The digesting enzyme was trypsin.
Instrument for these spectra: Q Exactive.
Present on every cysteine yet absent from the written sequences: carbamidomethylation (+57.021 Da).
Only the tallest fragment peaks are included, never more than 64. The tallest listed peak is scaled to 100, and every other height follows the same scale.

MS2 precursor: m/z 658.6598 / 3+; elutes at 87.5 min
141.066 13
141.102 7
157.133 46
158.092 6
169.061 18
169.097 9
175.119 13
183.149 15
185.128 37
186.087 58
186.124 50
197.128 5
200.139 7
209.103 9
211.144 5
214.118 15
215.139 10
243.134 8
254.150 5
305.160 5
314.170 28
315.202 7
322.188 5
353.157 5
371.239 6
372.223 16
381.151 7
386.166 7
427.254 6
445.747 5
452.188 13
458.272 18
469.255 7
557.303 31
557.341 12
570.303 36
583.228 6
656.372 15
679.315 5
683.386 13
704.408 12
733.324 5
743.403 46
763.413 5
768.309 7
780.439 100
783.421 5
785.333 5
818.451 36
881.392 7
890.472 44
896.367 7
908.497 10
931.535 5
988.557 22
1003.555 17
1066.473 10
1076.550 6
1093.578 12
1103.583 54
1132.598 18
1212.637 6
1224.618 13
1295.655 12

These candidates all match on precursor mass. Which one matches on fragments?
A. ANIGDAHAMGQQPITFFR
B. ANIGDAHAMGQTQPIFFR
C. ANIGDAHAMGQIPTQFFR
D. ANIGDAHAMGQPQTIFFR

A, ANIGDAHAMGQQPITFFR.

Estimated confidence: 99%
Annotation:
- y6, 780.439
- b2, 186.087
- y4, 570.303
- b2-NH3, 169.061
- y1, 175.119
- y10, 1224.618
- y5, 683.386
- y11, 1295.655
- y9, 1093.578
- b11, 1066.473
- y7, 908.497
- int. GDAH, 381.151
- y3, 469.255
- b9, 881.392
- a2, 158.092
- y9-NH3, 1076.550
- y2, 322.188
- b8-NH3, 733.324
- y6-NH3, 763.413
- y2-NH3, 305.160
- y7-H2O++, 445.747
- b7, 679.315